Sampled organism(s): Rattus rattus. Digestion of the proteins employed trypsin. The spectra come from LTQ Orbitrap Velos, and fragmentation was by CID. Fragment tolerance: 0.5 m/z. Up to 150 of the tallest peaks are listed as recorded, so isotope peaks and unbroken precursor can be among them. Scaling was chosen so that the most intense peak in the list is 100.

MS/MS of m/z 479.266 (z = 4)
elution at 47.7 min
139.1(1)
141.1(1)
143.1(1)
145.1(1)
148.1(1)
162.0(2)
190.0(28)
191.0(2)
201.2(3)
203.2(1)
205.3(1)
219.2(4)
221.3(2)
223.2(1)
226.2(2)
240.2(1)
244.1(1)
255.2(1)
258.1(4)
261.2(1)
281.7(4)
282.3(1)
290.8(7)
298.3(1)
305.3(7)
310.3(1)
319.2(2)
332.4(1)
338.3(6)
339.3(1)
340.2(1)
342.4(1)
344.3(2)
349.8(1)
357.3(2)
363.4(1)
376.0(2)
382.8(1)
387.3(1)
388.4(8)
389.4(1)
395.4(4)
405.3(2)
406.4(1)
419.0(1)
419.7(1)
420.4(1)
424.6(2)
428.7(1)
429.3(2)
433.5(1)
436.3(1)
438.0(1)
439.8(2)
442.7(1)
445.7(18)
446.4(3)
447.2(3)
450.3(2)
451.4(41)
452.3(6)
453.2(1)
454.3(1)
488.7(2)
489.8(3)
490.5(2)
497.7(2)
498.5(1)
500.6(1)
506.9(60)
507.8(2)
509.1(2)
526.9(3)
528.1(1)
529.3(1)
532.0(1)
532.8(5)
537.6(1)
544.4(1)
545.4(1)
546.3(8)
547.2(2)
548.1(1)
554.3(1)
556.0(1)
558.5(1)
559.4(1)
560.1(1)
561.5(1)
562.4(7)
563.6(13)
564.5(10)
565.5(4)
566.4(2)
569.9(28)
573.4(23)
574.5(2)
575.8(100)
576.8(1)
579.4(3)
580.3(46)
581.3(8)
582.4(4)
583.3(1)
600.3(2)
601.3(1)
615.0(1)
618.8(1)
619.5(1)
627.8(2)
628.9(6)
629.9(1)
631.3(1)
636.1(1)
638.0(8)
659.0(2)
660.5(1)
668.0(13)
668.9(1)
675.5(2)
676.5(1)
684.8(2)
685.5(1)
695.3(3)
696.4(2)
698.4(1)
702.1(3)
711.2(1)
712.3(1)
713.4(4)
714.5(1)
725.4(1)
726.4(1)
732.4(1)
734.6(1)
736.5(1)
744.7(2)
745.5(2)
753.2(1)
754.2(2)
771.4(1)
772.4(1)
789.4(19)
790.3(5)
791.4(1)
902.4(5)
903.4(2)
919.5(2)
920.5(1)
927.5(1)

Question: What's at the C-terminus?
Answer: K, lysine.

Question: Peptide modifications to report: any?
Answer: Yes. Present: acetylation on the N-terminus, oxidation on M1, an iTRAQ 8-plex tag on K8 and an iTRAQ 8-plex tag on K10.

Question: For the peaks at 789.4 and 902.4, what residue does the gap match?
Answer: The gap comes to 113.0. The residue that fits is leucine or isoleucine (L/I), residue mass 113.1.

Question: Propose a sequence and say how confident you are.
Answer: [+42.0106]-M[+15.9949]EQVNELK[+304.2054]EK[+304.2054], confident, 99%

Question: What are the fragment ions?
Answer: b1 (190.0); y2(2+) (290.8); y1 (451.4); y1+i (452.3); y3(2+) (506.9); b4 (546.3); b4+i (547.2); y2-H2O (562.4); y4(2+) (563.6); y9-H2O(3+) (569.9); y9(3+) (575.8); y2 (580.3); y2+i (581.3); b8(2+) (668.0); b6 (789.4); b6+i (790.3); b7 (902.4); b7+i (903.4)

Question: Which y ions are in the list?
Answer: y1, y2, y3, y4 and y9.

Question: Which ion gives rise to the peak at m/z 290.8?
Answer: Peak at m/z 290.8, assigned y2(2+): the last 2 residues (EK), charge 2+.

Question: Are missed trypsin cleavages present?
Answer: Missed cleavage count: 1; located after K8.

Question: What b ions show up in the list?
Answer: b1, b4, b6, b7 and b8.